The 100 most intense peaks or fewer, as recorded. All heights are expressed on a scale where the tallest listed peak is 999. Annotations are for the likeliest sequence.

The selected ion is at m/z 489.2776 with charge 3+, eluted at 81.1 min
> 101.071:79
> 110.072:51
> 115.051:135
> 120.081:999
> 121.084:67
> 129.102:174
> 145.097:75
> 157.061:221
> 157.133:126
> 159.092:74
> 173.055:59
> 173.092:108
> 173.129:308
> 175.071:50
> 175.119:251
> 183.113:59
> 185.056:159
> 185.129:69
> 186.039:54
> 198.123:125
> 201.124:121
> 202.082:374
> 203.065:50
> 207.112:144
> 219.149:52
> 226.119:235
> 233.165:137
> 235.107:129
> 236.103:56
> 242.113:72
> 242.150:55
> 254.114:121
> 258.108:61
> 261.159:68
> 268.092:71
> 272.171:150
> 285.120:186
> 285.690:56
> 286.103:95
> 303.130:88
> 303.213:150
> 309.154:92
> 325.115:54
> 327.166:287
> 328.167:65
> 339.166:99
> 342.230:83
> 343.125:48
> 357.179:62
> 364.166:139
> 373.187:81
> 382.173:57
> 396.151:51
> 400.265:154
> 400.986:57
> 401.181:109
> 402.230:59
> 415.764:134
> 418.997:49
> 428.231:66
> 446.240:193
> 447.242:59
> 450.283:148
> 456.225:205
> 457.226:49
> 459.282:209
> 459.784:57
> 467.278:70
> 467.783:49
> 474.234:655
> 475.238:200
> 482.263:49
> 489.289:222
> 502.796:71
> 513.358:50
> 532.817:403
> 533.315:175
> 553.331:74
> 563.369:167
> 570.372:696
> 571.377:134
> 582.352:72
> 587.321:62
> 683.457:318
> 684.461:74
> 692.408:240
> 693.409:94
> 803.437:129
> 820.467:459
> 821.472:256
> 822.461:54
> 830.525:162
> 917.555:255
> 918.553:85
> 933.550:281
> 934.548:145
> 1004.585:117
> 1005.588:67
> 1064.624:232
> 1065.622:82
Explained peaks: y1 +R = 175.119, y2 +P = 272.171, y3 +K = 400.265, y5 +GL = 570.372, y5++ = 285.690, y6 +L = 683.457, y6++ = 342.230, y7 +F = 830.525, y7++ = 415.764, y8 +S = 917.555, y8++ = 459.282, y9 +F = 1064.624, y9++ = 532.817, y10++ +V = 582.352, b2 +SN = 202.082, b3 +T = 303.130, b2-NH3 = 185.056, b3-H2O = 285.120, b3-NH3 = 286.103, int(FSF-H2O) = 364.166, int(FSF) = 382.173, immonium F = 120.081, immonium F isotope = 121.084, y8++ isotope = 459.784, y9++ isotope = 533.315, y5 isotope = 571.377, y6 isotope = 684.461, y8 isotope = 918.553, y9 isotope = 1065.622
Candidate peptides:
1. SNTVFSFLGLKPR (0.99)
Modifications: none
Error: +1.4 ppm
Explained intensity: 41%
Bond coverage: 10 of 12
Protein's organism: Homo sapiens
Observed mass: 1464.811 Da
Termini: one end was not made by the enzyme
Order not fixed by the main ion series: S1-N2, G9-L10

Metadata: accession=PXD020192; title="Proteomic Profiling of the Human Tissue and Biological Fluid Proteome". Organism: Homo sapiens. Conditions of this sample: material: frontal cortex; clinical group: normal. Proteolysis was carried out with trypsin. Measured on Q Exactive HF (HCD).